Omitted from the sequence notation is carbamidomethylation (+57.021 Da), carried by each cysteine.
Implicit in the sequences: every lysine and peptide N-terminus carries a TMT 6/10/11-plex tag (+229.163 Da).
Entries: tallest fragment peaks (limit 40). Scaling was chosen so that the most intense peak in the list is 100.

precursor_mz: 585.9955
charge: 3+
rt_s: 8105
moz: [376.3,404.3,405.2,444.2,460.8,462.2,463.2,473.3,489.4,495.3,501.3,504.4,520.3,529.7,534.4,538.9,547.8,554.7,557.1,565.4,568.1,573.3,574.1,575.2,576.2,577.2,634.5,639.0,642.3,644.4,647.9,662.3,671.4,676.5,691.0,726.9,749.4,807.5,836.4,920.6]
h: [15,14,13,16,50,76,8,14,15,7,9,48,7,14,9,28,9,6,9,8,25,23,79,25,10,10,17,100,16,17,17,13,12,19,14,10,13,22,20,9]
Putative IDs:
1. TSLLYLSSSLGTER	99%
Modifications: only the fixed ones | Chemical formula: C74[13C]4H131N18[15N]O26 | Calculated mass: 1754.9617 Da | Precursor error: +1.7 ppm | Bonds covered: 9 of 13 | Protein: Inhibitor of nuclear factor kappa-B kinase subunit epsilon (IKBKE, Q14164) | Location: 463-476 | Organism: Homo sapiens
Annotation:
639.0 → b10-H2O^2
462.2 → y4
460.8 → b6^2
504.4 → b7^2
538.9 → b8-H2O^2
575.2 → y5
807.5 → b5
836.4 → y8
676.5 → b11^2
644.4 → b4
647.9 → b10^2
444.2 → y4-H2O
749.4 → y7
662.3 → y6
405.2 → y3
726.9 → b12^2
576.2 → y5+i
557.1 → y10^2
547.8 → b8^2 or y10-H2O^2
920.6 → b6
463.2 → y4+i
495.3 → b7-H2O^2

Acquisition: The origin of the sample is Homo sapiens. Sample conditions: run type: fraction series; strain: Jurkat; material: cells; health: T-cell acute lymphoblastic leukemia cell line; time: 4 hours; tmt channels: vehicle (DMSO) x3, ALV1 1 µM, ALV2 1 µM; fraction: 3. Proteins were proteolysed with trypsin. Note that the data were acquired on Orbitrap Fusion Lumos with CID fragmentation. Fragments were measured at unit resolution, so match them within 0.5 m/z.